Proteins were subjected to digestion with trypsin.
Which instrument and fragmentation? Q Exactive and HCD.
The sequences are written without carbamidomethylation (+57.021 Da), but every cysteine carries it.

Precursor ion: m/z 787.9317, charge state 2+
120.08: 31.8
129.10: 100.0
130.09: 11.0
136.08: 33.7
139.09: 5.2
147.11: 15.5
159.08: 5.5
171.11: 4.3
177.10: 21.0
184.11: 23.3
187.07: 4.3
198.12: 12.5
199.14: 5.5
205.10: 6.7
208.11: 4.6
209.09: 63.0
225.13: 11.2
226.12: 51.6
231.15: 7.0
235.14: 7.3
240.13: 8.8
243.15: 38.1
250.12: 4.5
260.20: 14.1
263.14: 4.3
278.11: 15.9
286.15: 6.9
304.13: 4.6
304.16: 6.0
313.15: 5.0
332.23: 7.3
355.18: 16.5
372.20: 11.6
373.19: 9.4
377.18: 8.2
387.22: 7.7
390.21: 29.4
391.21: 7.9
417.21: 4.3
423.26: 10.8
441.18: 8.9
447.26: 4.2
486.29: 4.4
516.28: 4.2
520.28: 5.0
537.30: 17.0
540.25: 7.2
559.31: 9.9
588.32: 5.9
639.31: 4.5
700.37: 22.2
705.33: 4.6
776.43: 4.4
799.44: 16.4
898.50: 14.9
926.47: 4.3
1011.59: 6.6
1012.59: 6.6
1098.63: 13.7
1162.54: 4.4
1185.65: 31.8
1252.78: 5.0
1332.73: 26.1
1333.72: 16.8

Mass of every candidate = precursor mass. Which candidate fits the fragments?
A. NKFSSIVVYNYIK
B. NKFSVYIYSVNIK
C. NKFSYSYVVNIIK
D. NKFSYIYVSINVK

Option A, NKFSSIVVYNYIK. b and y ions matched to peaks: 14 for A, 7 for B, 7 for C and 6 for D.

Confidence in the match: confident
Interpreted peaks: 120.08: F immonium, 129.10: y1-H2O, 130.09: y1-NH3, 136.08: Y immonium, 147.11: y1, 199.14: internal VV, 225.13: b2-H2O, 226.12: b2-NH3, 235.14: internal VY-CO, 243.15: b2, 250.12: internal YN-CO, 260.20: y2, 263.14: internal VY, 278.11: internal YN, 372.20: b3-H2O, 373.19: b3-NH3, 377.18: internal VYN, 387.22: internal SSIV, 390.21: b3, 423.26: y3, 441.18: internal YNY, 520.28: y4-NH3, 537.30: y4, 540.25: internal VYNY, 700.37: y5, 776.43: b7, 799.44: y6, 898.50: y7, 1011.59: y8, 1012.59: y8 M+1, 1098.63: y9, 1185.65: y10, 1332.73: y11